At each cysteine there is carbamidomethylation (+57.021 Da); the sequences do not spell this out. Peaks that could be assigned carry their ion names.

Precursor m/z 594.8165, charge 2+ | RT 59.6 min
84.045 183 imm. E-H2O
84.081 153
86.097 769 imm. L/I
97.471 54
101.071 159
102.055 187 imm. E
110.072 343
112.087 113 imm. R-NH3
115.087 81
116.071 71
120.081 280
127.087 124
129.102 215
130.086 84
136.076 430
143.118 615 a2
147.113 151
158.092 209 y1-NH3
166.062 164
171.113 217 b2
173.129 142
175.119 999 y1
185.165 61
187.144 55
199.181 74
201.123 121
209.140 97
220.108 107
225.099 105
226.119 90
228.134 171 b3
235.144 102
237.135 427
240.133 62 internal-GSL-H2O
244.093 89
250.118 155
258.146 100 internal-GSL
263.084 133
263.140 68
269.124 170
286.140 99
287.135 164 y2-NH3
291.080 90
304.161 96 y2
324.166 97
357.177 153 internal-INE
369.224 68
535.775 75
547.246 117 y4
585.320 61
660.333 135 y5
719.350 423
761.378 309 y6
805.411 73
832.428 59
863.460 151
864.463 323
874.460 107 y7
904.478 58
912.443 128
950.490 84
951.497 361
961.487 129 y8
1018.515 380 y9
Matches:
1. AVGSLTINEER (99%)
Modified residues: none
Theoretical neutral mass: 1187.6146 Da
Bond coverage: 8 of 10
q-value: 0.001
Cleavage: one end was not made by the enzyme
Residues the ladder does not order: A1-V2, N8-E9

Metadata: Sample from Mus musculus. Sample conditions: genotype: wild type. Protease for the digest: trypsin. MS instrument: Q Exactive Plus | fragmentation: HCD.